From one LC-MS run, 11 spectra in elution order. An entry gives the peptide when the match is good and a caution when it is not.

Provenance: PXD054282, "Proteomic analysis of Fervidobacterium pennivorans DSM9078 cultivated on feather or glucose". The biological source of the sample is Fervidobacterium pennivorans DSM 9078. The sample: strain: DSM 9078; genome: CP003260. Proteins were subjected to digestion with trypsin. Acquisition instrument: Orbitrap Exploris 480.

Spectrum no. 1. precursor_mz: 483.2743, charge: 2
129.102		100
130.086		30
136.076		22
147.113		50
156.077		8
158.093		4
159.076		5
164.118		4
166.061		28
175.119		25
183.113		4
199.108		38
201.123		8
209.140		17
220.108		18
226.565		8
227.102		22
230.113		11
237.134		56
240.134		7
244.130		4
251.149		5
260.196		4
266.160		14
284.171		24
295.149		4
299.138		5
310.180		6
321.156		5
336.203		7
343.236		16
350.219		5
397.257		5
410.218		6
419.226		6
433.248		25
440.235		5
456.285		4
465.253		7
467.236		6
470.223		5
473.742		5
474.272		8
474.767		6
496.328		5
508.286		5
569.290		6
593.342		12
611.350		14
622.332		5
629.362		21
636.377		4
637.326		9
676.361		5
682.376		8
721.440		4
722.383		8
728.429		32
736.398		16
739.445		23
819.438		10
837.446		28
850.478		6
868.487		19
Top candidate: KTVEYVAR 90%
Protein's organism: Fervidobacterium pennivorans
Assignments:
129.102		100 n/a
130.086		30 n/a
136.076		22 Y immonium
147.113		50 n/a
156.077		8 n/a
158.093		4 y1-NH3
159.076		5 n/a
164.118		4 n/a
166.061		28 n/a
175.119		25 y1
183.113		4 n/a
199.108		38 n/a
201.123		8 n/a
209.140		17 n/a
220.108		18 n/a
226.565		8 n/a
227.102		22 n/a
230.113		11 n/a
237.134		56 n/a
240.134		7 n/a
244.130		4 n/a
251.149		5 n/a
260.196		4 n/a
266.160		14 n/a
284.171		24 n/a
295.149		4 n/a
299.138		5 n/a
310.180		6 n/a
321.156		5 n/a
336.203		7 n/a
343.236		16 n/a
350.219		5 n/a
397.257		5 n/a
410.218		6 y7-H2O++
419.226		6 y7++
433.248		25 n/a
440.235		5 n/a
456.285		4 n/a
465.253		7 n/a
467.236		6 n/a
470.223		5 n/a
473.742		5 n/a
474.272		8 prec-H2O++
474.767		6 n/a
496.328		5 n/a
508.286		5 y4
569.290		6 n/a
593.342		12 n/a
611.350		14 n/a
622.332		5 n/a
629.362		21 n/a
636.377		4 n/a
637.326		9 y5
676.361		5 n/a
682.376		8 n/a
721.440		4 n/a
722.383		8 n/a
728.429		32 n/a
736.398		16 y6
739.445		23 n/a
819.438		10 y7-H2O
837.446		28 y7
850.478		6 n/a
868.487		19 n/a

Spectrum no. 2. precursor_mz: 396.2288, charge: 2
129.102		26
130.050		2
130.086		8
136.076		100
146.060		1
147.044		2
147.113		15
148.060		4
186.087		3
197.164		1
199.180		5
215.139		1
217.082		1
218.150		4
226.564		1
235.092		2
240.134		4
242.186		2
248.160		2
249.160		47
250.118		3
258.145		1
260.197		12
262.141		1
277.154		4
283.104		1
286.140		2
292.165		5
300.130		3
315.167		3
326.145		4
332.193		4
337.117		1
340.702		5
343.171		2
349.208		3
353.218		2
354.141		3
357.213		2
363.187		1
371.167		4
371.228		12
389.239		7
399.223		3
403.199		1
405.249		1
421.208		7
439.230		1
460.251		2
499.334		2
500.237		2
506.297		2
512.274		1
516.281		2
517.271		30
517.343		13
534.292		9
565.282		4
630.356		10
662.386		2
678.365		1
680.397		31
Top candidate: IITTTDK 75% or something else 25%
Assignments:
129.102		26 y1-H2O
130.050		2 n/a
130.086		8 y1-NH3
136.076		100 n/a
146.060		1 n/a
147.044		2 n/a
147.113		15 y1
148.060		4 n/a
186.087		3 n/a
197.164		1 n/a
199.180		5 a2
215.139		1 n/a
217.082		1 n/a
218.150		4 n/a
226.564		1 n/a
235.092		2 n/a
240.134		4 n/a
242.186		2 n/a
248.160		2 n/a
249.160		47 n/a
250.118		3 n/a
258.145		1 n/a
260.197		12 n/a
262.141		1 y2
277.154		4 n/a
283.104		1 n/a
286.140		2 n/a
292.165		5 n/a
300.130		3 n/a
315.167		3 n/a
326.145		4 n/a
332.193		4 n/a
337.117		1 n/a
340.702		5 n/a
343.171		2 n/a
349.208		3 n/a
353.218		2 n/a
354.141		3 n/a
357.213		2 n/a
363.187		1 y3
371.167		4 n/a
371.228		12 n/a
389.239		7 n/a
399.223		3 n/a
403.199		1 n/a
405.249		1 n/a
421.208		7 n/a
439.230		1 n/a
460.251		2 n/a
499.334		2 n/a
500.237		2 n/a
506.297		2 n/a
512.274		1 n/a
516.281		2 n/a
517.271		30 n/a
517.343		13 n/a
534.292		9 n/a
565.282		4 y5
630.356		10 n/a
662.386		2 n/a
678.365		1 y6
680.397		31 n/a

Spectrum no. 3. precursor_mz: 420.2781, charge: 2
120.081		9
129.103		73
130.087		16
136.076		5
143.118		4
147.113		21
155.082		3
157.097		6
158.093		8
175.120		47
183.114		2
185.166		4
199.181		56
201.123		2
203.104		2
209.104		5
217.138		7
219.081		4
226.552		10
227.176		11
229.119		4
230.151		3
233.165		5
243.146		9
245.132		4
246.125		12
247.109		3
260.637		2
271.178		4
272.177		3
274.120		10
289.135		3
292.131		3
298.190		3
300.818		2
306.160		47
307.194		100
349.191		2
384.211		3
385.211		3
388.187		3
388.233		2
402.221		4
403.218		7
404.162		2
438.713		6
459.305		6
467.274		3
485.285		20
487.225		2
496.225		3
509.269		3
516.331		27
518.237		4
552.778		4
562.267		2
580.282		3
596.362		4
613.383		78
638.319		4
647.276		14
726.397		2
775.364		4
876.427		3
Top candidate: unknown

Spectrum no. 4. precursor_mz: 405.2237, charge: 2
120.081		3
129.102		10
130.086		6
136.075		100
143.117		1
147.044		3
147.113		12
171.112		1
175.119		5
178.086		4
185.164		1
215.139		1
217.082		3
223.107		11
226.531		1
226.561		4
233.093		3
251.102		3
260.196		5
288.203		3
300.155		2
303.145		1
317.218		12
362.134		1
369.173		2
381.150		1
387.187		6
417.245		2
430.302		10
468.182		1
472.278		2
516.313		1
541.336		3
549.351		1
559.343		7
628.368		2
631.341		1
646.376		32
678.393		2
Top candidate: YSEIGLK 95%
Protein's organism: Fervidobacterium pennivorans
Assignments:
120.081		3 n/a
129.102		10 y1-H2O
130.086		6 y1-NH3
136.075		100 Y immonium
143.117		1 IG-CO internal
147.044		3 n/a
147.113		12 y1
171.112		1 IG internal
175.119		5 n/a
178.086		4 n/a
185.164		1 n/a
215.139		1 n/a
217.082		3 SE internal
223.107		11 a2
226.531		1 n/a
226.561		4 n/a
233.093		3 b2-H2O
251.102		3 b2
260.196		5 y2
288.203		3 n/a
300.155		2 EIG internal
303.145		1 n/a
317.218		12 y3
362.134		1 b3-H2O
369.173		2 n/a
381.150		1 n/a
387.187		6 SEIG internal
417.245		2 n/a
430.302		10 y4
468.182		1 n/a
472.278		2 n/a
516.313		1 n/a
541.336		3 y5-H2O
549.351		1 n/a
559.343		7 y5
628.368		2 y6-H2O
631.341		1 n/a
646.376		32 y6
678.393		2 n/a

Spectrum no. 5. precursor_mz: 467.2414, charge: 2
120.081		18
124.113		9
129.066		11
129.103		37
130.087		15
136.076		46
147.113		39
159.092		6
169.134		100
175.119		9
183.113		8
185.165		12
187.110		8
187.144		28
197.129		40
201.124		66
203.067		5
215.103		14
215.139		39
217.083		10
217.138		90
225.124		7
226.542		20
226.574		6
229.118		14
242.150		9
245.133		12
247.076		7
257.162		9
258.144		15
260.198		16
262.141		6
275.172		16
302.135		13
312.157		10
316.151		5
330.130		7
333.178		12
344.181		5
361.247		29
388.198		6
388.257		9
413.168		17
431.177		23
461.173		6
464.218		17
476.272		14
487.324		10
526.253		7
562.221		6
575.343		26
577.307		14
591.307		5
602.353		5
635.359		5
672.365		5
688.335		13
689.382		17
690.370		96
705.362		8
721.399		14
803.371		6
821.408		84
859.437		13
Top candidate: DLQIMADK 90%
Protein's organism: Fervidobacterium pennivorans
Assignments:
120.081		18 n/a
124.113		9 n/a
129.066		11 n/a
129.103		37 y1-H2O
130.087		15 y1-NH3
136.076		46 n/a
147.113		39 y1
159.092		6 n/a
169.134		100 n/a
175.119		9 n/a
183.113		8 n/a
185.165		12 n/a
187.110		8 n/a
187.144		28 n/a
197.129		40 n/a
201.124		66 a2
203.067		5 n/a
215.103		14 n/a
215.139		39 n/a
217.083		10 n/a
217.138		90 n/a
225.124		7 n/a
226.542		20 n/a
226.574		6 n/a
229.118		14 b2
242.150		9 n/a
245.133		12 n/a
247.076		7 n/a
257.162		9 n/a
258.144		15 n/a
260.198		16 n/a
262.141		6 y2
275.172		16 n/a
302.135		13 n/a
312.157		10 n/a
316.151		5 y3-NH3
330.130		7 n/a
333.178		12 y3
344.181		5 y6-H2O++
361.247		29 n/a
388.198		6 n/a
388.257		9 n/a
413.168		17 n/a
431.177		23 n/a
461.173		6 n/a
464.218		17 y4
476.272		14 n/a
487.324		10 n/a
526.253		7 n/a
562.221		6 n/a
575.343		26 n/a
577.307		14 y5
591.307		5 n/a
602.353		5 n/a
635.359		5 n/a
672.365		5 n/a
688.335		13 y6-NH3
689.382		17 n/a
690.370		96 n/a
705.362		8 y6
721.399		14 n/a
803.371		6 n/a
821.408		84 n/a
859.437		13 n/a
Apparently also in the isolation window: IMDVDTLK [z=2] - 245.133 b2 | 260.198 y2 | 361.247 y3 | 476.272 y4 | 575.343 y5 | 690.370 y6 | 821.408 y7

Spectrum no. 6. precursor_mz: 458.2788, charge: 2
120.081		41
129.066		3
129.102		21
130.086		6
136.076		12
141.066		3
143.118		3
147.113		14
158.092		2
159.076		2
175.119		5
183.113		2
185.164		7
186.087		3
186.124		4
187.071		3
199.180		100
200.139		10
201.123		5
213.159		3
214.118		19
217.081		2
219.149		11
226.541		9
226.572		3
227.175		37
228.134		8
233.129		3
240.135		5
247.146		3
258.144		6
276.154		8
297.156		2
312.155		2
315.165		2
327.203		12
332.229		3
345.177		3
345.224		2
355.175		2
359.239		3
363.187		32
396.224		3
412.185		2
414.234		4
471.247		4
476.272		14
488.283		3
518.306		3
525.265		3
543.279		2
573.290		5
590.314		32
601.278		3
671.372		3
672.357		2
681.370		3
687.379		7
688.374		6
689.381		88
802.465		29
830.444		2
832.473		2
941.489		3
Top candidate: LLVNISEK 99%
Protein's organism: Fervidobacterium pennivorans
Assignments:
120.081		41 n/a
129.066		3 n/a
129.102		21 y1-H2O
130.086		6 y1-NH3
136.076		12 n/a
141.066		3 n/a
143.118		3 n/a
147.113		14 y1
158.092		2 n/a
159.076		2 n/a
175.119		5 n/a
183.113		2 IS-H2O internal
185.164		7 LV-CO internal
186.087		3 n/a
186.124		4 VN-CO internal
187.071		3 n/a
199.180		100 a2
200.139		10 NI-CO internal
201.123		5 IS internal
213.159		3 LV internal
214.118		19 VN internal
217.081		2 SE internal
219.149		11 n/a
226.541		9 n/a
226.572		3 n/a
227.175		37 b2
228.134		8 NI internal
233.129		3 n/a
240.135		5 n/a
247.146		3 n/a
258.144		6 y2-H2O
276.154		8 y2
297.156		2 NIS-H2O internal
312.155		2 n/a
315.165		2 NIS internal
327.203		12 LVN internal
332.229		3 n/a
345.177		3 y3-H2O
345.224		2 n/a
355.175		2 n/a
359.239		3 n/a
363.187		32 y3
396.224		3 n/a
412.185		2 n/a
414.234		4 VNIS internal
471.247		4 n/a
476.272		14 y4
488.283		3 n/a
518.306		3 n/a
525.265		3 n/a
543.279		2 n/a
573.290		5 y5-NH3
590.314		32 y5
601.278		3 n/a
671.372		3 y6-H2O
672.357		2 y6-NH3
681.370		3 n/a
687.379		7 n/a
688.374		6 n/a
689.381		88 y6
802.465		29 y7
830.444		2 n/a
832.473		2 n/a
941.489		3 n/a

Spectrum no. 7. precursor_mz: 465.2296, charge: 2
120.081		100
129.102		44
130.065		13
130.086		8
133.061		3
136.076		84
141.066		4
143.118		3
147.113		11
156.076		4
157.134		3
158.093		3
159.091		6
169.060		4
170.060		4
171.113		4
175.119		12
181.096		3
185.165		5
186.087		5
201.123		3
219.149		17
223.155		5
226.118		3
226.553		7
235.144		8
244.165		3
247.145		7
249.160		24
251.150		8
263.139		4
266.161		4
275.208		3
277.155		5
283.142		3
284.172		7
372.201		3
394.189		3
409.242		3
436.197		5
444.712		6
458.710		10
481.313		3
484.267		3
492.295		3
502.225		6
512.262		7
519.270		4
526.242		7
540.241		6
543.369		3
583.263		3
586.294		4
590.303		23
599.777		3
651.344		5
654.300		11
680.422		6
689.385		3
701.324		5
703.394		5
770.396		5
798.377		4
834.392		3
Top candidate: not identified

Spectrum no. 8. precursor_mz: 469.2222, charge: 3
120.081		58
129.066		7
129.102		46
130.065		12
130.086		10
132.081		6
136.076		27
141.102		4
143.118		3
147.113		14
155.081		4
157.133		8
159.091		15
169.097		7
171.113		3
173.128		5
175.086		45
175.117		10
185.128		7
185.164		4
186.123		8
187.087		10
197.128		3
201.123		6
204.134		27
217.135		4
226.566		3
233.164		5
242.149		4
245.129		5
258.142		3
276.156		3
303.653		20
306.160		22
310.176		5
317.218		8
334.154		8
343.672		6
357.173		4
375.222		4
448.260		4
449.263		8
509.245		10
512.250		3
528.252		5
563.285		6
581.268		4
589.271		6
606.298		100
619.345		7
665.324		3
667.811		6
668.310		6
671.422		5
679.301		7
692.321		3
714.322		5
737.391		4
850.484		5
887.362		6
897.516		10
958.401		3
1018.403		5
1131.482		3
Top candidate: no reliable match

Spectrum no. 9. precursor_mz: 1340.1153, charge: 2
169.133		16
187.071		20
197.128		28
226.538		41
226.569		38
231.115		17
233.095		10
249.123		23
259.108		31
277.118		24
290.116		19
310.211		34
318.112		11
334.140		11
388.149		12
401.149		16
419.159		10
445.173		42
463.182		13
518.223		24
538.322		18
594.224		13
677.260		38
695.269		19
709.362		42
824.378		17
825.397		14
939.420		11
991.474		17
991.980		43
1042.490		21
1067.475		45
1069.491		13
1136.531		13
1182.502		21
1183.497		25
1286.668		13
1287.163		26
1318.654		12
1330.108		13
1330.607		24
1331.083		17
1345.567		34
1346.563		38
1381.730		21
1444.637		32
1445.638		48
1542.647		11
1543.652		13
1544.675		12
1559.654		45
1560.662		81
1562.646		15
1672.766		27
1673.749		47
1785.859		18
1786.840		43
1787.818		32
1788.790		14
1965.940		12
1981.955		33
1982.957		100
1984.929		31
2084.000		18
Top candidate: unknown

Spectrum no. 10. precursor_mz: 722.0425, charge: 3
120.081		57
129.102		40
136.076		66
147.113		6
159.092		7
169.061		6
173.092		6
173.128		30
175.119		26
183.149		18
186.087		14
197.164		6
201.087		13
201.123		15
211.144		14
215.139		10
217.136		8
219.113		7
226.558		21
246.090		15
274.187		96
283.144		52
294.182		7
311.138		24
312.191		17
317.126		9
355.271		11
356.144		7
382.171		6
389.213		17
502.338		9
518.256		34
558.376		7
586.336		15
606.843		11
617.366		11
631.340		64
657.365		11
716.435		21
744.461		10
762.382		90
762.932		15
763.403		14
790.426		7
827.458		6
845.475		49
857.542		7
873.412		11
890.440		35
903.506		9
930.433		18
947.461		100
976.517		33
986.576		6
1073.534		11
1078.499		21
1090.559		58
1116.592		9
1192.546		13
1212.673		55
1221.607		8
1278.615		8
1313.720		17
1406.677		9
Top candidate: not identified

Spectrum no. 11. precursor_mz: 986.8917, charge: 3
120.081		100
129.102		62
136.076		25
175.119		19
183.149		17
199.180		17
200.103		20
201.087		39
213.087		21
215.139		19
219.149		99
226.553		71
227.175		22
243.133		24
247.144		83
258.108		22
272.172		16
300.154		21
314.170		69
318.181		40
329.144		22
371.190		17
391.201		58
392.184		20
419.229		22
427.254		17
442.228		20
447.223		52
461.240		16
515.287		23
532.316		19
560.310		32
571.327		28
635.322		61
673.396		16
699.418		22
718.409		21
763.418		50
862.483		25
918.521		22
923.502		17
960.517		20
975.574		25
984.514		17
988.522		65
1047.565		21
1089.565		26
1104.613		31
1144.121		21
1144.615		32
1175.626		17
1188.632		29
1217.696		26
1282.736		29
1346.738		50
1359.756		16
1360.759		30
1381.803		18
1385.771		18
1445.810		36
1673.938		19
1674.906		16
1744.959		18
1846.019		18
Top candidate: LKTDIVLVNDKIFSAIVETMTEIIPR 60% or something else 40%
Assignments:
120.081		100 F immonium
129.102		62 n/a
136.076		25 n/a
175.119		19 y1
183.149		17 n/a
199.180		17 n/a
200.103		20 n/a
201.087		39 n/a
213.087		21 n/a
215.139		19 n/a
219.149		99 n/a
226.553		71 n/a
227.175		22 n/a
243.133		24 n/a
247.144		83 n/a
258.108		22 n/a
272.172		16 y2
300.154		21 n/a
314.170		69 n/a
318.181		40 n/a
329.144		22 n/a
371.190		17 n/a
391.201		58 n/a
392.184		20 n/a
419.229		22 n/a
427.254		17 n/a
442.228		20 n/a
447.223		52 n/a
461.240		16 n/a
515.287		23 n/a
532.316		19 n/a
560.310		32 n/a
571.327		28 n/a
635.322		61 n/a
673.396		16 n/a
699.418		22 n/a
718.409		21 n/a
763.418		50 n/a
862.483		25 n/a
918.521		22 n/a
923.502		17 n/a
960.517		20 y8
975.574		25 n/a
984.514		17 n/a
988.522		65 n/a
1047.565		21 n/a
1089.565		26 y9
1104.613		31 n/a
1144.121		21 n/a
1144.615		32 n/a
1175.626		17 n/a
1188.632		29 y10
1217.696		26 n/a
1282.736		29 n/a
1346.738		50 n/a
1359.756		16 n/a
1360.759		30 n/a
1381.803		18 n/a
1385.771		18 n/a
1445.810		36 n/a
1673.938		19 n/a
1674.906		16 n/a
1744.959		18 n/a
1846.019		18 n/a